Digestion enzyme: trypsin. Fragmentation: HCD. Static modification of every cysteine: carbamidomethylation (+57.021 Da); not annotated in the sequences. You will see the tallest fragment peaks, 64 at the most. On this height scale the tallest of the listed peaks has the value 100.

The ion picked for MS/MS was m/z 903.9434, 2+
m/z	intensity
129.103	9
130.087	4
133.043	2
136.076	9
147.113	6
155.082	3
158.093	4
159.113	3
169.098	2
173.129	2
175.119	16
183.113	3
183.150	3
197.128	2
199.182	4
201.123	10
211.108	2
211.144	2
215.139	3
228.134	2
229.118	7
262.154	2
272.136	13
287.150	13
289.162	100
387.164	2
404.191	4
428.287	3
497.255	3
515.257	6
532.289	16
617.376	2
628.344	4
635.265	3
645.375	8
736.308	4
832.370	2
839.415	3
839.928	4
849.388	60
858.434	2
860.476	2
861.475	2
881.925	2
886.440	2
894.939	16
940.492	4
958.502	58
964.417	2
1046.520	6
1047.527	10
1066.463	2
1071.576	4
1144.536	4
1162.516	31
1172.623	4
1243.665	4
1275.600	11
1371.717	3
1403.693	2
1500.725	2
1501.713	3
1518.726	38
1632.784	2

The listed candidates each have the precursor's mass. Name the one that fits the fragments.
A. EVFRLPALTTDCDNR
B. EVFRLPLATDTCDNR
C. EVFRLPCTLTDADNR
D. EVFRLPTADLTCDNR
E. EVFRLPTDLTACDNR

Best fit: E

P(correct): 99%
Fragment assignments:
  175.119 y1
  289.162 y2
  404.191 y3
  635.265 y5
  736.308 y6
  849.388 y7
  964.417 y8
  1162.516 y10
  1275.600 y11
  839.415 y14²⁺
  229.118 b2
  532.289 b4
  645.375 b5
  958.502 b8
  1071.576 b9
  1172.623 b10
  1243.665 b11
  1403.693 b12
  1518.726 b13
  1632.784 b14
  158.093 y1-NH3
  272.136 y2-NH3
  387.164 y3-NH3
  832.370 y7-NH3
  211.108 b2-H2O
  515.257 b4-NH3
  628.344 b5-NH3
  940.492 b8-H2O
  1500.725 b13-H2O
  1501.713 b13-NH3
  201.123 a2
  617.376 a5
  894.939 p-H2O²⁺
  183.150 int(LP-CO)
  197.128 int(LT-H2O)
  211.144 int(LP)
  215.139 int(LT)
  133.043 imm. C(cam)